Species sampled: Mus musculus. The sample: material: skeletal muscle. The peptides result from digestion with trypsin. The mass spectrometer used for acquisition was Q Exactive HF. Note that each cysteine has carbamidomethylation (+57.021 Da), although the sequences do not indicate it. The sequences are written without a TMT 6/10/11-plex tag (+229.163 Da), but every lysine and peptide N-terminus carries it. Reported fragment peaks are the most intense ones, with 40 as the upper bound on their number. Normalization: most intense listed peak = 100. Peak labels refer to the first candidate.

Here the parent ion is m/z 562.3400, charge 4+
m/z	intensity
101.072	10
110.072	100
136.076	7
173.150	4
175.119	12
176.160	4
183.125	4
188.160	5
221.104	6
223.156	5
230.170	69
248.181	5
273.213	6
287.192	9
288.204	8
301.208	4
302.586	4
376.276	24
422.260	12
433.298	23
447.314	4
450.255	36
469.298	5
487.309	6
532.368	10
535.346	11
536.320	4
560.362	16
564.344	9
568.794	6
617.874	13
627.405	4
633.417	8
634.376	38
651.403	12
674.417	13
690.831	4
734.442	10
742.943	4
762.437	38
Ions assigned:
- 376.276: y1
- 433.298: y2
- 532.368: y3
- 633.417: y4
- 560.362: y6++
- 617.874: y7++
- 674.417: y8++
- 287.192: b1
- 450.255: b2
- 634.376: b4
- 762.437: b5
- 742.943: b9++
- 422.260: a2
- 535.346: a3
- 734.442: a5
- 469.298: int KE-H2O
- 487.309: int KE
- 101.072: imm. Q
- 110.072: imm. H
- 136.076: imm. Y
- 230.170: tag ion
Candidate: GYIAQHLDKETVGK - probable
Modifications: only the fixed ones | Chemical formula: C93[13C]12H171N22[15N]3O28 | Mass error: +12.0 ppm | Matched intensity: 81% | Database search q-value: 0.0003